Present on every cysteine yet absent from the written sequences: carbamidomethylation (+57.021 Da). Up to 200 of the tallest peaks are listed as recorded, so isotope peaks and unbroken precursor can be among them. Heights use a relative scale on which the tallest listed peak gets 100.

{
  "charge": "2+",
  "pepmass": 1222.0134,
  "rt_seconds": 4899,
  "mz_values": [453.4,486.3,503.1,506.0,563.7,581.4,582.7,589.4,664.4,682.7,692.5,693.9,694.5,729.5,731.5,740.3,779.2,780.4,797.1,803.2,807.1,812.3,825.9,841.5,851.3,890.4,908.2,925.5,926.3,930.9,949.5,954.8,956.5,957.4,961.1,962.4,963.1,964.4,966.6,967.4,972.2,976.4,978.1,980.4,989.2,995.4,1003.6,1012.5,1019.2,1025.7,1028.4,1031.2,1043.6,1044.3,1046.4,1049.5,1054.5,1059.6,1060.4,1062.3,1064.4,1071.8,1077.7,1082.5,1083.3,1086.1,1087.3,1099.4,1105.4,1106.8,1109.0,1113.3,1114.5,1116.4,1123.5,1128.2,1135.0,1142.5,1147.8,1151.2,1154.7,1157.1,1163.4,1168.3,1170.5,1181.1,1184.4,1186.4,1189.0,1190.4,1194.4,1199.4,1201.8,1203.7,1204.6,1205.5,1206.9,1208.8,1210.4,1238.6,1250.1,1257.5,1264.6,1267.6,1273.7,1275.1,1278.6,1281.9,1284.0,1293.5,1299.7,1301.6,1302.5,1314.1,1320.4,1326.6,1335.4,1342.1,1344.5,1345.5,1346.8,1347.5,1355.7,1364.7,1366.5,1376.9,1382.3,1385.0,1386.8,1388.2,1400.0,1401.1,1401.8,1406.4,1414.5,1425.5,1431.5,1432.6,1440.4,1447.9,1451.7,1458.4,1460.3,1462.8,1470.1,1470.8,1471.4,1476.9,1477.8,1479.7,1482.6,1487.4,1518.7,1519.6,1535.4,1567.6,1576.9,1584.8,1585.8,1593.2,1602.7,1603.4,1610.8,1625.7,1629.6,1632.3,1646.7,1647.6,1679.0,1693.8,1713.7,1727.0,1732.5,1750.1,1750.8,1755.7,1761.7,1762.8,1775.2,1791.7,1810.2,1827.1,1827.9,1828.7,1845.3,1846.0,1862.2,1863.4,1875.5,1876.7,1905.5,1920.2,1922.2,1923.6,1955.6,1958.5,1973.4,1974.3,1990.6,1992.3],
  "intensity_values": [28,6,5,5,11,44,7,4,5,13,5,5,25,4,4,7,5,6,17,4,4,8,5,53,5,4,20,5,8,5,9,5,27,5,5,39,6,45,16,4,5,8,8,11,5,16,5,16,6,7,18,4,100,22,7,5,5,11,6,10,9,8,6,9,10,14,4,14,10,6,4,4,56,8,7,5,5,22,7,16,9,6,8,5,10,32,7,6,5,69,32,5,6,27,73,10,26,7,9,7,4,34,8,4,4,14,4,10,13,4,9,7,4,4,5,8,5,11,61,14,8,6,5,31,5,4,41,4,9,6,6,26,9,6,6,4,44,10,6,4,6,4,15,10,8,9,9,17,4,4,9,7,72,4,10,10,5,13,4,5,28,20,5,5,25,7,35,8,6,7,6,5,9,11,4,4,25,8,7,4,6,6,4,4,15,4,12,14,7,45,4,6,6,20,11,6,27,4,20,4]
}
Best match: TNGFM(+15.99)DDQSSSDVSDFLQFMR
Certainty: confident
Chemical formula: C102H151N27O39S2
Mass error: +0.8 ppm
Explained intensity: 35%
From protein: Uncharacterized protein (NPIL_72661, A0A8X6MMH5)
Protein positions: 856-876
Precursor neutral mass: 2442.012 Da
Peak identities:
y8: 1043.6
y13: 1518.7
y11: 1344.5
y19^2: 1114.5
y6: 841.5
y16: 1876.7
y4: 581.4
y12: 1431.5
y14: 1646.7
y10: 1257.5
b15: 1602.7
y3: 453.4
y7: 956.5
y5: 694.5
y15: 1761.7
y9: 1142.5
b8-NH3: 908.2
b7: 797.1
b9: 1012.5
b9-NH3: 995.4
y18^2: 1086.1
y11 M+1: 1345.5
b10: 1099.4
y12 M+1: 1432.6
b10-NH3: 1082.5
y11-H2O: 1326.6
y15 M+1: 1762.8
y14 M+1: 1647.6
b11: 1186.4
b7-NH3: 780.4
b8: 925.5
b6-H2O: 664.4
y7 M+1: 957.4
y13 M+1: 1519.6

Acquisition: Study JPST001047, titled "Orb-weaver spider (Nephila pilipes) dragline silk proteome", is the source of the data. The biological source of the sample is Nephila pilipes. Experimental condition: material: dragline silk. For digestion, trypsin was used. Instrument | LTQ Orbitrap. Expect fragment mass errors of up to 0.5 m/z.